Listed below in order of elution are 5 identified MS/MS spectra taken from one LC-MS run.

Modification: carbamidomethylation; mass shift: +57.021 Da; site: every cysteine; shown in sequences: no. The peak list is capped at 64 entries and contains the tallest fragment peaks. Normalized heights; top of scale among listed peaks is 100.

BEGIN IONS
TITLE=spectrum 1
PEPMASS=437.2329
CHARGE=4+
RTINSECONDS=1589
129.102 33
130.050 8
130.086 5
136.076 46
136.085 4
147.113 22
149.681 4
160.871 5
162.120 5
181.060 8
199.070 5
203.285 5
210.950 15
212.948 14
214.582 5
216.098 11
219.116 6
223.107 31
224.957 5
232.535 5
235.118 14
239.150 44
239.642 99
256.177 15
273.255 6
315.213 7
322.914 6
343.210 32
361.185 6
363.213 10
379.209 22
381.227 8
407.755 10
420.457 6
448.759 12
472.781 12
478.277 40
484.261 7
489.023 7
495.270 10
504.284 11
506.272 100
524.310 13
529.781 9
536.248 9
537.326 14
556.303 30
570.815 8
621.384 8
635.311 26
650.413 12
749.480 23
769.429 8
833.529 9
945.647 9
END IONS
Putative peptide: VRSYESQM[+15.9949]VIRPHK
Certainty: 0.99
Explained intensity: 59%; Backbone bonds with an ion: 10 of 13; Protein's organism: Homo sapiens
Marked peaks: y(1) at 147.113 | y(3) at 381.227 | y(4) at 537.326 | y(5) at 650.413 | y(6) at 749.480 | y(7)^2 at 448.759 | y(9)^2 at 556.303 | b(2) at 256.177 | b(3) at 343.210 | b(4) at 506.272 | b(5) at 635.311 | y(1)-H2O at 129.102 | y(1)-NH3 at 130.086 | y(3)-H2O at 363.213 | y(8)-NH3^2 at 504.284 | y(9)-CH4SO^2 at 524.310 | b(2)-NH3 at 239.150 | a(3) at 315.213 | a(4) at 478.277 | internal SQ at 216.098 | internal PH at 235.118 | internal RSYE at 536.248 | Imm-Y at 136.076

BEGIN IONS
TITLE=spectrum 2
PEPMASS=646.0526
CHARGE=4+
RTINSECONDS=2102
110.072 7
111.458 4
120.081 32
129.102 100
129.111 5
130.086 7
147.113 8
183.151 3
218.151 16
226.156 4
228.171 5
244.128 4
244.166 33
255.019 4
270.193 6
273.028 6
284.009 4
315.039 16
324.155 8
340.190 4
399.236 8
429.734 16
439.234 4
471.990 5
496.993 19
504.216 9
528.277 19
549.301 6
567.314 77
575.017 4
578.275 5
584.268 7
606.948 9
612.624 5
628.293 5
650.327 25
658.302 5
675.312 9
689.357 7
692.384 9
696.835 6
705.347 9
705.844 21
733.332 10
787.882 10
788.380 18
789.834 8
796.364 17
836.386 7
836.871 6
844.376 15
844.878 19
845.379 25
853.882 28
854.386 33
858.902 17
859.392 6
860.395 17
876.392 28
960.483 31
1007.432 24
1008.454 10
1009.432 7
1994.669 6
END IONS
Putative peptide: RLEEM[+15.9949]SNMFQSSGVQHHPPEPK
Certainty: 0.85
Not ruled out: something unlisted (0.15)
Explained intensity: 52%; Backbone bonds with an ion: 10 of 21; Protein's organism: Homo sapiens
Marked peaks: y(1) at 147.113 | y(2) at 244.166 | y(5) at 567.314 | y(12)^2 at 650.327 | y(14)^2 at 787.882 | b(2) at 270.193 | b(3) at 399.236 | b(4) at 528.277 | b(5) at 675.312 | b(7) at 876.392 | b(8) at 1007.432 | b(8)^2 at 504.216 | y(1)-H2O at 129.102 | y(1)-NH3 at 130.086 | y(2)-H2O at 226.156 | y(5)-H2O at 549.301 | y(13)-H2O^2 at 705.347 | y(13)-NH3^2 at 705.844 | a(1) at 129.111 | internal SGV at 244.128 | internal PPE at 324.155 | Imm-H at 110.072 | Imm-F at 120.081 | y(14)^2+i at 788.380

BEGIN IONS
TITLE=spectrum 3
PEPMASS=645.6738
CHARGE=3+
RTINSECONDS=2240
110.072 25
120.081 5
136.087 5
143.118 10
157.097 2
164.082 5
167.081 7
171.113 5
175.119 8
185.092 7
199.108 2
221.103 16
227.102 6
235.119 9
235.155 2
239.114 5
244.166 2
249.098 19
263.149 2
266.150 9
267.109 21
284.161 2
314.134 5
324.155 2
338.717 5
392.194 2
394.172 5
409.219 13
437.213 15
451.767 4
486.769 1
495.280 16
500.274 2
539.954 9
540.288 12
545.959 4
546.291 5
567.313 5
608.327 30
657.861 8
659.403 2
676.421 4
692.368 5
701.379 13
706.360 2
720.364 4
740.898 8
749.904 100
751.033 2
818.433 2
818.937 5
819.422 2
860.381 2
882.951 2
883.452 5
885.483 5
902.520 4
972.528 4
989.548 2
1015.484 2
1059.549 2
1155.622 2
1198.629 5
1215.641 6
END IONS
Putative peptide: AVEHPSVPESPEFVRVR
Certainty: 0.99
Explained intensity: 82%; Backbone bonds with an ion: 11 of 16; Protein's organism: Homo sapiens
Marked peaks: y(1) at 175.119 | y(5) at 676.421 | y(5)^2 at 338.717 | y(7) at 902.520 | y(7)^2 at 451.767 | y(8) at 989.548 | y(8)^2 at 495.280 | y(10) at 1215.641 | y(10)^2 at 608.327 | y(11)^2 at 657.861 | y(12)^2 at 701.379 | y(13)^2 at 749.904 | y(14)^2 at 818.433 | y(14)^3 at 545.959 | y(15)^2 at 882.951 | b(2) at 171.113 | b(4) at 437.213 | b(7) at 720.364 | b(8)^2 at 409.219 | y(5)-NH3 at 659.403 | y(7)-NH3 at 885.483 | y(8)-NH3 at 972.528 | y(8)-NH3^2 at 486.769 | y(10)-NH3 at 1198.629 | y(12)-H2O^2 at 692.368 | y(13)-H2O^2 at 740.898 | b(10)-H2O at 1015.484 | a(2) at 143.118 | internal PS-CO at 157.097 | internal PS-H2O at 167.081 | internal PS at 185.092 | internal PE-CO at 199.108 | internal PE at 227.102 | internal HP at 235.119 | internal EH-CO at 239.114 | internal EH-H2O at 249.098 | internal PSV-H2O at 266.150 | internal EH at 267.109 | internal PSV at 284.161 | internal PES at 314.134 | Imm-H at 110.072 | Imm-F at 120.081 | y(14)^3+i at 546.291

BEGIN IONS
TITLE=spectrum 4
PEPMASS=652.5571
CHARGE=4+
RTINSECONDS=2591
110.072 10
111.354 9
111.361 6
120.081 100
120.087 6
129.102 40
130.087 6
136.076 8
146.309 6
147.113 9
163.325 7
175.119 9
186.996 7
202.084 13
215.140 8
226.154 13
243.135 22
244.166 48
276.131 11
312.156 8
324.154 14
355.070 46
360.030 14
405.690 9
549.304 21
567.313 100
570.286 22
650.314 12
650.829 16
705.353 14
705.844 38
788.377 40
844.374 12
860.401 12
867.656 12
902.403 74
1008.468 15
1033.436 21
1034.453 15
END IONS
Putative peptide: [+42.0106]-RLEEMSNMFQSSGVQHHPPEPK
Certainty: 0.90
Explained intensity: 67%; Backbone bonds with an ion: 6 of 21; Protein's organism: Homo sapiens
Marked peaks: y(1) at 147.113 | y(2) at 244.166 | y(5) at 567.313 | b(4) at 570.286 | b(7) at 902.403 | b(8) at 1033.436 | y(1)-H2O at 129.102 | y(1)-NH3 at 130.087 | y(2)-H2O at 226.154 | y(5)-H2O at 549.304 | y(13)-H2O^2 at 705.353 | y(13)-NH3^2 at 705.844 | internal SN at 202.084 | internal LE-CO at 215.140 | internal LE at 243.135 | internal PPE at 324.154 | Imm-H at 110.072 | Imm-F at 120.081

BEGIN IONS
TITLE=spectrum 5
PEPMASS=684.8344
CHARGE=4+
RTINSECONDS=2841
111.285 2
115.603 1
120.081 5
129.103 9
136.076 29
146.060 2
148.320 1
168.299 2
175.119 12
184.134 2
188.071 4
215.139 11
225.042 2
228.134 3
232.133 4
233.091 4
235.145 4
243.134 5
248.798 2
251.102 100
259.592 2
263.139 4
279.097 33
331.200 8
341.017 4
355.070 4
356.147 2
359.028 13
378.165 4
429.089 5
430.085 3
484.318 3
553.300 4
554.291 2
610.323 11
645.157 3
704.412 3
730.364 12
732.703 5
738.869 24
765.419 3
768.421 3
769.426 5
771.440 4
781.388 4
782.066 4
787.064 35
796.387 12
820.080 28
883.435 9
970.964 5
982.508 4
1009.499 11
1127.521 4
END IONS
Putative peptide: DYVYVRRYSVDQENNMMVLVSR
Certainty: 0.90
Explained intensity: 54%; Backbone bonds with an ion: 6 of 21; Protein's organism: Homo sapiens
Marked peaks: y(1) at 175.119 | y(6) at 704.412 | y(16)^2 at 970.964 | y(18)^3 at 732.703 | y(19)^3 at 787.064 | y(20)^3 at 820.080 | b(2) at 279.097 | b(3) at 378.165 | a(2) at 251.102 | internal YV-CO at 235.145 | internal YV at 263.139 | Imm-Y at 136.076

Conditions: The sample material stems from Homo sapiens. Digestion enzyme: trypsin. Fragment ions were generated by HCD.